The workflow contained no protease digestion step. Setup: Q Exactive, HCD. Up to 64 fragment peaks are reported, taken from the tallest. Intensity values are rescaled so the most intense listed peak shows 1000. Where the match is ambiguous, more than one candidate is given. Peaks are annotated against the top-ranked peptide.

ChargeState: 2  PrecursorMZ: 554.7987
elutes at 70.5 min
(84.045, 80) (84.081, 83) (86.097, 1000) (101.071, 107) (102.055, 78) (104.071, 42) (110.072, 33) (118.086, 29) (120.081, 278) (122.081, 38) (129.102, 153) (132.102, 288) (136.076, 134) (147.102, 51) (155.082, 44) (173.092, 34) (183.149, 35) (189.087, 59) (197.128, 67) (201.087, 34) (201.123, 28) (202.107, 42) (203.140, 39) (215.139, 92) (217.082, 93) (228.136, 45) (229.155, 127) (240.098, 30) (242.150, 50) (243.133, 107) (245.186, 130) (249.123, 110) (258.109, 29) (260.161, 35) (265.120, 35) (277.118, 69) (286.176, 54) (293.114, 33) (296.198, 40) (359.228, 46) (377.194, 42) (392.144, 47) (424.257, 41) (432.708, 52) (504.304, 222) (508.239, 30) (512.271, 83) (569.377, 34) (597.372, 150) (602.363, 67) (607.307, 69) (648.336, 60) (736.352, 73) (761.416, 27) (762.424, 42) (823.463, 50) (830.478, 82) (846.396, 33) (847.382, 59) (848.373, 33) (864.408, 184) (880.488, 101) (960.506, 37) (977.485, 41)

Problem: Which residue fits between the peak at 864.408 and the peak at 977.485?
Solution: For a gap of 113.077, the match is leucine or isoleucine (L/I), with residue mass 113.084.

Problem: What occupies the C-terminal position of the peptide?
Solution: Leucine or isoleucine [L/I].

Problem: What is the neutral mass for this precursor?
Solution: Evaluating 2 × (m/z − 1.00728) gives 1107.583 Da.

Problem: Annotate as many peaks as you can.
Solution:
86.097	immonium L/I
132.102	y1
864.408	b7
136.076	immonium Y
245.186	y2
101.071	immonium Q
217.082	b2
84.081	immonium K-NH3
84.045	immonium E-H2O
102.055	immonium E
736.352	b6
607.307	b5
847.382	b7-NH3
189.087	a2
432.708	b7 2+
242.150	int QL
977.485	b8
846.396	b7-H2O
240.098	int EQ-H2O
508.239	b4
258.109	int EQ

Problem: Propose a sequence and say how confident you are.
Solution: SEKYVEQLL
Estimated confidence: 99%